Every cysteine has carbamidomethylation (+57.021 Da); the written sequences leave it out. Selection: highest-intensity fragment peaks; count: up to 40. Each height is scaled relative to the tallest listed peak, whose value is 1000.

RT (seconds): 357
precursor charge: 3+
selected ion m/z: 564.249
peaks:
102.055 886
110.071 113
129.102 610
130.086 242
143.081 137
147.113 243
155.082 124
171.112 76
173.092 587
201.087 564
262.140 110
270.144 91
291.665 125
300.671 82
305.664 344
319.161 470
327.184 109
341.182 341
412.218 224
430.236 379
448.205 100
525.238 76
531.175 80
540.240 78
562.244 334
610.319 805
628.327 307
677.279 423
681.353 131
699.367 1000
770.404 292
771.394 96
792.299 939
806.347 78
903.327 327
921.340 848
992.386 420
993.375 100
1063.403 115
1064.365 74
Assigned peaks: 147.113: y1, 262.140: y2, 319.161: y3, 448.205: y4, 562.244: y5, 677.279: y6, 792.299: y7, 921.340: y8, 992.386: y9, 1063.403: y10, 430.236: b4, 628.327: b6, 699.367: b7, 770.404: b8, 129.102: y1-H2O, 130.086: y1-NH3, 903.327: y8-H2O, 412.218: b4-H2O, 610.319: b6-H2O, 305.664: b6-H2O^2+, 681.353: b7-H2O, 341.182: b7-H2O^2+, 143.081: int(AA), 155.082: int(TA-H2O), 173.092: int(TA), 201.087: int(AE), 270.144: int(PTA), 102.055: imm E
Sequence: KAETPTAAEDDNEGDK
Posterior probability: 0.90
Backbone bonds with an ion: 11 of 15; Order not fixed by the main ion series: K1-T4, P5-T6

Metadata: Sampled organism(s): Homo sapiens. MS2 fragmentation method: HCD.